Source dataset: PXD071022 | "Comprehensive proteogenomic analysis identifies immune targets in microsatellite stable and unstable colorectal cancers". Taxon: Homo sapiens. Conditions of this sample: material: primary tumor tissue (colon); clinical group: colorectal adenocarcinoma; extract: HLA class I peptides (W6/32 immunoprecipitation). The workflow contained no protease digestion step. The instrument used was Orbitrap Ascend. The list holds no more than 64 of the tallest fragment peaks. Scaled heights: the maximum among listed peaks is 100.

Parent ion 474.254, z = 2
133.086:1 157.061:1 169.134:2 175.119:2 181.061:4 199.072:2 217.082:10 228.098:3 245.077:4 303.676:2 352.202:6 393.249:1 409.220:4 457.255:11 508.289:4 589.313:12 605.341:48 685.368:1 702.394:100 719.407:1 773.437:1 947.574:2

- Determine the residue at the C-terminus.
  R, arginine.

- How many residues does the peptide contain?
  9 residues long.

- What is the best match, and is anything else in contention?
  SSALPVMSR
Certainty: firm

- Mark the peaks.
  702.394 = y6, 589.313 = y5, 228.098 = b3-H2O, 175.119 = y1, 685.368 = y6-NH3, 773.437 = y7, 157.061 = b2-H2O

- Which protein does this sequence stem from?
  Limb region 1 protein homolog (LMBR1, Q8WVP7), residues 398 to 406.

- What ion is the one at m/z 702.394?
  That peak, m/z 702.394, is y6: the last 6 residues (LPVMSR), charge 1+.

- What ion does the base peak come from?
  The ion y6 accounts for m/z 702.394: the last 6 residues (LPVMSR), charge 1+.